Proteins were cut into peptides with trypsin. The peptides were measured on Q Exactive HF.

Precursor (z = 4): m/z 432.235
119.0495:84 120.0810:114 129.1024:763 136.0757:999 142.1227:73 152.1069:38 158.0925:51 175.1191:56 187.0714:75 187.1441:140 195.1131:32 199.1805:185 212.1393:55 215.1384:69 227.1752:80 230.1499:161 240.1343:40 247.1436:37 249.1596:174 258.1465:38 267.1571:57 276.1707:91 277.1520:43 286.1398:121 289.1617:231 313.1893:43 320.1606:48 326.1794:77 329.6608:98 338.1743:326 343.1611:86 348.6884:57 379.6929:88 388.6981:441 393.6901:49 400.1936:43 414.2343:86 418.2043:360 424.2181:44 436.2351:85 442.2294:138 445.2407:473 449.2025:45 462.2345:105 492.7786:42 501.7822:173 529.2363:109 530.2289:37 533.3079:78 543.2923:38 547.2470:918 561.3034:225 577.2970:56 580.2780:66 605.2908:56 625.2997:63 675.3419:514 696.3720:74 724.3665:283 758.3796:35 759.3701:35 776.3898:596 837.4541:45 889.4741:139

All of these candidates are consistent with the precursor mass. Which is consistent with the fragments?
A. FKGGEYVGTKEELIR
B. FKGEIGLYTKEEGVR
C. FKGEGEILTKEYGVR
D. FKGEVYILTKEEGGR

Option D, FKGEVYILTKEEGGR. Matched b and y ions stand at 2 for A, 3 for B, 3 for C and 16 for D.

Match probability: 0.99
Assignments: 136.0757 immonium Y, 547.2470 y5, 776.3898 y7, 675.3419 y6, 445.2407 y8(2+), 388.6981 y7(2+), 418.2043 y4, 338.1743 y6(2+), 724.3665 b6, 289.1617 y3, 561.3034 b5, 199.1805 int(IL-CO), 249.1596 int(YI-CO), 501.7822 y9(2+), 230.1499 int(TK), 187.1441 int(LT-CO), 889.4741 y8, 286.1398 int(GEV), 120.0810 immonium F, 529.2363 y5-H2O, 462.2345 b4, 329.6608 y6-NH3(2+), 276.1707 b2, 379.6929 y7-H2O(2+), 414.2343 int(KGEV), 436.2351 y8-H2O(2+), 227.1752 int(IL), 533.3079 a5, 187.0714 int(GE), 696.3720 a6, 215.1384 int(LT), 175.1191 y1, 212.1393 int(TK-H2O), 158.0925 y1-NH3, 449.2025 int(GEVY), 837.4541 b7, 400.1936 y4-H2O, 277.1520 int(YI), 492.7786 y9-H2O(2+), 240.1343 int(KE-H2O), 543.2923 b5-H2O, 258.1465 int(KE), 759.3701 y7-NH3, 758.3796 y7-H2O